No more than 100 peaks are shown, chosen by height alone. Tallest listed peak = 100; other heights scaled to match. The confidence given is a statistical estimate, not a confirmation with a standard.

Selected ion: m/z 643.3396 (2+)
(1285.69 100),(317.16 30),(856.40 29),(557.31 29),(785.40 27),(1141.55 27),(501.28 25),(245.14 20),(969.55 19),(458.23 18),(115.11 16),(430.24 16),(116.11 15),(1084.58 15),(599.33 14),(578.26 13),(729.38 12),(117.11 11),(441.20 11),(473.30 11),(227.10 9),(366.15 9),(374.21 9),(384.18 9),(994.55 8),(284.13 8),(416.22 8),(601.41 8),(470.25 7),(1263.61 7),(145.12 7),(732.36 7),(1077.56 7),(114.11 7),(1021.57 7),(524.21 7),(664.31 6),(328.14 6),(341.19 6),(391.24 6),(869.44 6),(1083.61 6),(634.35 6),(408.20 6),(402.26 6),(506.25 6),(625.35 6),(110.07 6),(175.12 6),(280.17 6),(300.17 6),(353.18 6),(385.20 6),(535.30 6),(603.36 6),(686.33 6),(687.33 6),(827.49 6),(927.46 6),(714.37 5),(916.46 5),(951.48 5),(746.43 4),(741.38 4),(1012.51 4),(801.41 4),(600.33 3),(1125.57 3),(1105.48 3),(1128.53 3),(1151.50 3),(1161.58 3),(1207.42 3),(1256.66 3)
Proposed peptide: [+144.1021]-GDLAVEVGPER
Confidence in the match: 99%
Modified residues: an iTRAQ 4-plex tag on the N-terminus | Calculated mass: 1284.6796 Da | Precursor mass error: -11.6 ppm | Cleavages seen: 7 of 10 | Residues the ladder does not order: V5-E6, G8-E10
Identified fragments: tag reporter = 114.11 | tag reporter = 115.11 | tag reporter = 116.11 | tag reporter = 117.11 | y1 = 175.12 | b2 = 317.16 | y3-17 = 384.18 | a3 = 402.26 | b3 = 430.24 | y4 = 458.23 | b4 = 501.28 | y5 = 557.31 | p-18^2 = 634.35 | b6 = 729.38 | y7 = 785.40 | y9 = 969.55 | y10 = 1084.58 | p = 1285.69

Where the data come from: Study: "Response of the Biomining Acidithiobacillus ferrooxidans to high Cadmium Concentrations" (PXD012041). The sample material stems from Acidithiobacillus ferrooxidans ATCC 53993. Cleavage enzyme: trypsin. MS used: TripleTOF 5600.